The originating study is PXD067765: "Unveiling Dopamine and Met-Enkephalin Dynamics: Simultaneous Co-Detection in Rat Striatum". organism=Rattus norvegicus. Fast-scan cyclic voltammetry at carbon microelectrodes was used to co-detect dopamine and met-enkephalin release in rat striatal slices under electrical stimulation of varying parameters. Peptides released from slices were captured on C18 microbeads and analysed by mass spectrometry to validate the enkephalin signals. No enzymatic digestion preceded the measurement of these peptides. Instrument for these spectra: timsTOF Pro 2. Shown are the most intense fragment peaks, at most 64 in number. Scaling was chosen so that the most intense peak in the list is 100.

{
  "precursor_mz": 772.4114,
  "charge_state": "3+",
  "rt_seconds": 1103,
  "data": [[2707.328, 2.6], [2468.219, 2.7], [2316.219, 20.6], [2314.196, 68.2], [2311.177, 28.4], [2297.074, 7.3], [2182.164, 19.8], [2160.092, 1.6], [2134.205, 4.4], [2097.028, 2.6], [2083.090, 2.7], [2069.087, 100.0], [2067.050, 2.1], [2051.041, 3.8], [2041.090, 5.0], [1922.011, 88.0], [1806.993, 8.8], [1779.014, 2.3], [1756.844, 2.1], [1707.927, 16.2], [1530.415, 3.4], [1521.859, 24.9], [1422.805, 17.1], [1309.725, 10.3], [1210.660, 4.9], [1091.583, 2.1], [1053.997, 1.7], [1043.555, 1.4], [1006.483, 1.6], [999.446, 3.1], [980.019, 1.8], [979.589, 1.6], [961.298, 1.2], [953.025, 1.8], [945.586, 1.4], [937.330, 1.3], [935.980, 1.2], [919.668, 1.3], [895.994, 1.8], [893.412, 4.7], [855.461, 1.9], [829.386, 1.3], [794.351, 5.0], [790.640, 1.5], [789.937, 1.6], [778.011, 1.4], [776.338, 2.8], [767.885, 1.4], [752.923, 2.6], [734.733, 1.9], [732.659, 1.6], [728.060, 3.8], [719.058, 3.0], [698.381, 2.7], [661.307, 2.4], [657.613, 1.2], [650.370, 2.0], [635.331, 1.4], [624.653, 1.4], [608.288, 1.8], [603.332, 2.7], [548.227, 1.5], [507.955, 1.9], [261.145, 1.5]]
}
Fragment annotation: y5 at 608.288, y7 +GE at 794.351, y8 +V at 893.412, y9 +L at 1006.483, b11 at 1210.660, b12 +V at 1309.725, b13 +L at 1422.805, b14 +V at 1521.859, b15++ +G at 789.937, b16 +E at 1707.927, b17 +V at 1806.993, b18 +D at 1922.011, b19 +F at 2069.087, b20 +L at 2182.164, b20++ at 1091.583, y7-H2O at 776.338, b14-NH3++ at 752.923, b18-NH3++ at 953.025, b19-H2O at 2051.041, a17 at 1779.014, a19 at 2041.090
Best candidate: KKLPRDAEASNVLVGEVDFLD, firm
PTMs: none
Formula: C102H167N27O34
Theoretical neutral mass: 2314.2169 Da
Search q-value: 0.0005
Residues whose order the peaks leave open: K1-N11